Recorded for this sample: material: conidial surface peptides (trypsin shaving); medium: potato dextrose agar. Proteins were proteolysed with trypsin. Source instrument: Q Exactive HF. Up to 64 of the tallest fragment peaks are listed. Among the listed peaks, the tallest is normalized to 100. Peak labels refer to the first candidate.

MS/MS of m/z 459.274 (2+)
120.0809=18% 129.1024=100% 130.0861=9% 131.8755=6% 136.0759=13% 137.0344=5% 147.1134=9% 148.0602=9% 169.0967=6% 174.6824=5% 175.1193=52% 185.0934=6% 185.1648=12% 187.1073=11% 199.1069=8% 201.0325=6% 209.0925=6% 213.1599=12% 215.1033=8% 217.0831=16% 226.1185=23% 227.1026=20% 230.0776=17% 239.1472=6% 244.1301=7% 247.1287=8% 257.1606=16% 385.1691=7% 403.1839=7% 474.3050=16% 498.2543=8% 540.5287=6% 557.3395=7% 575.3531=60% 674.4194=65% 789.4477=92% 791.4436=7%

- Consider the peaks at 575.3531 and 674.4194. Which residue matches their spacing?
  Measured gap 99.0663 versus residue mass 99.0684: a match to valine (V).

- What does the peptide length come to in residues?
  Residues: 8.

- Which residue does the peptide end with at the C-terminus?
  Arginine, symbol R.

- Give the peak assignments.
  175.1193 [y1+] | 474.3050 [y4+] | 575.3531 [y5+] | 674.4194 [y6+] | 789.4477 [y7+] | 244.1301 [b2+] | 257.1606 [y2-NH3+] | 557.3395 [y5-H2O+] | 226.1185 [b2-H2O+] | 227.1026 [b2-NH3+] | 185.1648 [internal-LV-CO] | 187.1073 [internal-DV-CO] | 213.1599 [internal-LV] | 215.1033 [internal-DV] | 403.1839 [internal-DVTS]

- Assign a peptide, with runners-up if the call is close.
  KDVTSLVR
Confidence: 99%

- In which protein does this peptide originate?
  Laminarinase eglC (CNMCM8927_001926, A0AAN5YGY0, Aspergillus lentulus), residues 51 to 58; number of other genes with the same peptide: 2.

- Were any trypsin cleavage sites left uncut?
  It contains 1, located after K1.

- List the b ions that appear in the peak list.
  b2.